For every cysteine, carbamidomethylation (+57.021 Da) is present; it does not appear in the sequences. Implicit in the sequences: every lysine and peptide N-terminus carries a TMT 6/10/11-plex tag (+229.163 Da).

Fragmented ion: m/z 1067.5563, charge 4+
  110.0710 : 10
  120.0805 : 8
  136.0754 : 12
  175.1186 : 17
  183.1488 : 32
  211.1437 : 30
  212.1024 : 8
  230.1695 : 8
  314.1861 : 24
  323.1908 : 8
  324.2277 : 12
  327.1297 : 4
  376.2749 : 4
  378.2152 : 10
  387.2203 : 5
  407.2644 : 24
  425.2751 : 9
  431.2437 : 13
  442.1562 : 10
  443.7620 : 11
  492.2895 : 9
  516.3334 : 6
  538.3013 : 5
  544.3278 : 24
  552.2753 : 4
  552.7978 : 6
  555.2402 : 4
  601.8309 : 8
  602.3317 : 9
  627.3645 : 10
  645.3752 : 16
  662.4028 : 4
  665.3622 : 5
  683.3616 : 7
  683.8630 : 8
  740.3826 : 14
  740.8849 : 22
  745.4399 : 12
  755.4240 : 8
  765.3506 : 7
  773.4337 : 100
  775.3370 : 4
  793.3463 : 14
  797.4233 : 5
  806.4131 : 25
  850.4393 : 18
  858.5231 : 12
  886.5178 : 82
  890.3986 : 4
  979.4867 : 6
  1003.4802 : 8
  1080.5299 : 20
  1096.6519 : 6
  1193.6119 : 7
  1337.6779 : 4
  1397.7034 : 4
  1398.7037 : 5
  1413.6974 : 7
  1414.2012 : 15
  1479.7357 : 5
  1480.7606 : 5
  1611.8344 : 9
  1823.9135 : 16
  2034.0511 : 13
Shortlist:
* GGSITQIPILTMPNDDITHPIPDLTGFITEGQIYVDR, secure, 99%
Modifications: only the fixed ones
Precursor mass error: -2.9 ppm
Explained intensity: 72%
Protein match: V-type proton ATPase subunit B, kidney isoform (Atp6v1b1, Q91YH6)
Residues: 339-375
Peak assignments:
- 773.4337: b6
- 886.5178: b7
- 183.1488: IP-CO internal
- 211.1437: IP internal
- 806.4131: y14²⁺
- 544.3278: b4
- 1080.5299: y9
- 850.4393: y7
- 175.1186: y1
- 1823.9135: y16
- 645.3752: b5
- 1414.2012: y25²⁺ M+1
- 2034.0511: y18
- 431.2437: b3
- 858.5231: a7
- 745.4399: a6
- 136.0754: immonium Y
- 324.2277: IPI internal
- 110.0710: immonium H
- 627.3645: b5-H2O
- 442.1562: PNDD internal
- 425.2751: PILT internal
- 1611.8344: y14
- 212.1024: PN internal
- 755.4240: b6-H2O
- 120.0805: immonium F
- 230.1695: whole tag
- 1413.6974: y25²⁺
- 1193.6119: y10
- 1096.6519: b9
- 979.4867: y8
- 516.3334: a4
- 1398.7037: y12 M+1
- 665.3622: y5
- 327.1297: PND internal
- 1397.7034: y12
- 552.2753: y4
- 555.2402: PNDDI internal

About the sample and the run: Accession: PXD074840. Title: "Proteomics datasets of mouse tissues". Sample from Mus musculus. Experimental condition: strain: C57BL/6N; sex: male and female mixed in TMT set. Proteins were proteolysed with trypsin. Data were collected with HCD fragmentation on Orbitrap Exploris 240.